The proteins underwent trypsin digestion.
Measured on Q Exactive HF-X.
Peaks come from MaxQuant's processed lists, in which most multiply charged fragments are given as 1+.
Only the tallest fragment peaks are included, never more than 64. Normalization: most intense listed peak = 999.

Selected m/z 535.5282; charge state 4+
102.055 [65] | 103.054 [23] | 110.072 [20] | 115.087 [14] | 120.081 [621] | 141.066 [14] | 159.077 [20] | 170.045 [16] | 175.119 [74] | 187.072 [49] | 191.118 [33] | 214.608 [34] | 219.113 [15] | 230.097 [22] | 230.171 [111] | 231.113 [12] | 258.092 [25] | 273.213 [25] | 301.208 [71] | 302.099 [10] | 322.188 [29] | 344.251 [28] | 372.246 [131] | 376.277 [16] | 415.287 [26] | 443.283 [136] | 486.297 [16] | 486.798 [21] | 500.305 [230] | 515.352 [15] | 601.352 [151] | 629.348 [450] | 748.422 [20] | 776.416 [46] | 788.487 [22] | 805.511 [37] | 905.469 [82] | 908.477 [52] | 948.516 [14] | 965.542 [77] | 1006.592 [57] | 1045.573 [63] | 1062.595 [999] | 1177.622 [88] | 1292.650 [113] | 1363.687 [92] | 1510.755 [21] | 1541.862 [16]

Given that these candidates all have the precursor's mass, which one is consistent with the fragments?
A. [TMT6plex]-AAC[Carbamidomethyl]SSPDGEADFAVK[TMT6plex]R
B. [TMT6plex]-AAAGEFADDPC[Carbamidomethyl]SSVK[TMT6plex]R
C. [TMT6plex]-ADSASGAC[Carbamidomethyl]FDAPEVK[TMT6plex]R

The peptide is [TMT6plex]-AAAGEFADDPC[Carbamidomethyl]SSVK[TMT6plex]R (B).

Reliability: 0.99
Interpreted peaks: 175.119 y1 | 805.511 y5 | 965.542 y6 | 1062.595 y7 | 1177.622 y8 | 1292.650 y9 | 1363.687 y10 | 1510.755 y11 | 301.208 b1 | 372.246 b2 | 443.283 b3 | 500.305 b4 | 629.348 b5 | 776.416 b6 | 515.352 y2-NH3 | 788.487 y5-NH3 | 948.516 y6-NH3 | 1045.573 y7-NH3 | 273.213 a1 | 344.251 a2 | 415.287 a3 | 601.352 a5 | 748.422 a6 | 159.077 int(GE-CO) | 187.072 int(GE) | 191.118 int(FA-CO) | 219.113 int(FA) | 230.097 int(PC[Carbamidomethyl]-CO) | 258.092 int(PC[Carbamidomethyl]) | 302.099 int(ADD) | 102.055 immonium E | 120.081 immonium F | 230.171 intact tag